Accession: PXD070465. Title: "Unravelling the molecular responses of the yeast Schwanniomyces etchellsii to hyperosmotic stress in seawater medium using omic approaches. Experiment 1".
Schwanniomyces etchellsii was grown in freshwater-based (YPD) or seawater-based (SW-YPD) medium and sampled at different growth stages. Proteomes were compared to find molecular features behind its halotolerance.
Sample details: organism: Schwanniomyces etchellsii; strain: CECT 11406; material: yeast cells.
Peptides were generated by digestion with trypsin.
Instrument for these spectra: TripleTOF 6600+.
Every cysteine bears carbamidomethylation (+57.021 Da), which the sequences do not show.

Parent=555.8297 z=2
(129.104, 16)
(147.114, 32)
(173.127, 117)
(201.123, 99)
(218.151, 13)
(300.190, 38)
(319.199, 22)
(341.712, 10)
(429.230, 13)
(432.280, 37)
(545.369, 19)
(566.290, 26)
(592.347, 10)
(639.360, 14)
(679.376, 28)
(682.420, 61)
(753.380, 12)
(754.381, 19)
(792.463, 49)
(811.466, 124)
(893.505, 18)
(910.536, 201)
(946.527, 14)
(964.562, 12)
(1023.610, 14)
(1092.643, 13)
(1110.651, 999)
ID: SLVEHIITAK (high, 99%)
Share of listed intensity explained: 97%; Bond coverage: 9 of 9
Ion assignments: y1 147.114, y2 218.151, y3 319.199, y4 432.280, y5 545.369, y6 682.420, y6^2 341.712, y7 811.466, y8 910.536, y9 1023.610, b2 201.123, b3 300.190, b4 429.230, b5 566.290, b6 679.376, b7 792.463, b8 893.505, b9 964.562, y1-H2O 129.104, b9-H2O 946.527, a2 173.127, p 1110.651